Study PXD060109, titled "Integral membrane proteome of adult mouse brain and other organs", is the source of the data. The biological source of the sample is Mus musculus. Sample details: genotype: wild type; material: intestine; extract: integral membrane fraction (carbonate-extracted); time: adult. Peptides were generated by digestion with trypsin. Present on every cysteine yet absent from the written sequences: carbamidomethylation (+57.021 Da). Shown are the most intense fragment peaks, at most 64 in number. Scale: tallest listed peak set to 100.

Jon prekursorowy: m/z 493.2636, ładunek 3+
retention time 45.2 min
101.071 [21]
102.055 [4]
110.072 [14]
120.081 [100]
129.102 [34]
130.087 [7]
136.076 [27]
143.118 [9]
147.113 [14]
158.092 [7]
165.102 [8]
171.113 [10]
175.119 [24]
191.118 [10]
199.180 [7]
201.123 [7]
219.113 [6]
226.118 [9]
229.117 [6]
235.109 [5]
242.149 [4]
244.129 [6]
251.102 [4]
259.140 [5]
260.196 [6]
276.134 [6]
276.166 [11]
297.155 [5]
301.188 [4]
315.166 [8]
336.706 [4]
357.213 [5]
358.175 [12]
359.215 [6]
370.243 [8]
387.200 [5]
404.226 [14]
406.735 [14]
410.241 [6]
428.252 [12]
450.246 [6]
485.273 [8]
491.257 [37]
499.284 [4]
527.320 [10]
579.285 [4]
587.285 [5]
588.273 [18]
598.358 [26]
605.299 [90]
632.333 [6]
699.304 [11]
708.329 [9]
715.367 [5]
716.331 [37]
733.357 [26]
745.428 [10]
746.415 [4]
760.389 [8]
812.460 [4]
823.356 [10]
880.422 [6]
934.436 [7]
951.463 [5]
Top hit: IDKAVAFQNSQTR - secure
Mods: none | Elemental formula: C63H104N20O21 | Cleavages seen: 11 of 12 | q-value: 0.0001 | Species: Mus musculus | Precursor neutral mass: 1476.769 Da | Order not shown by the fragments: I1-D2
Fragment matches: [(101.071, "imm(Q)"), (120.081, "imm(F)"), (143.118, "AV-CO internal"), (158.092, "y(1)-NH3"), (171.113, "AV internal"), (175.119, "y(1)"), (191.118, "AF-CO internal"), (201.123, "a(2)"), (219.113, "AF internal"), (229.117, "b(2)"), (242.149, "AVA internal"), (244.129, "DK internal"), (259.140, "y(2)-NH3"), (276.134, "FQ internal"), (276.166, "y(2)"), (315.166, "DKA internal"), (357.213, "b(3)"), (358.175, "y(6)-H2O 2+"), (370.243, "KAVA internal"), (387.200, "y(3)-NH3"), (404.226, "y(3)"), (410.241, "b(4)-H2O"), (428.252, "b(4)"), (491.257, "y(4)"), (527.320, "b(5)"), (587.285, "y(5)-H2O"), (588.273, "y(5)-NH3"), (598.358, "b(6)"), (605.299, "y(5)"), (716.331, "y(6)-NH3"), (733.357, "y(6)"), (745.428, "b(7)"), (880.422, "y(7)"), (934.436, "y(8)-NH3"), (951.463, "y(8)")]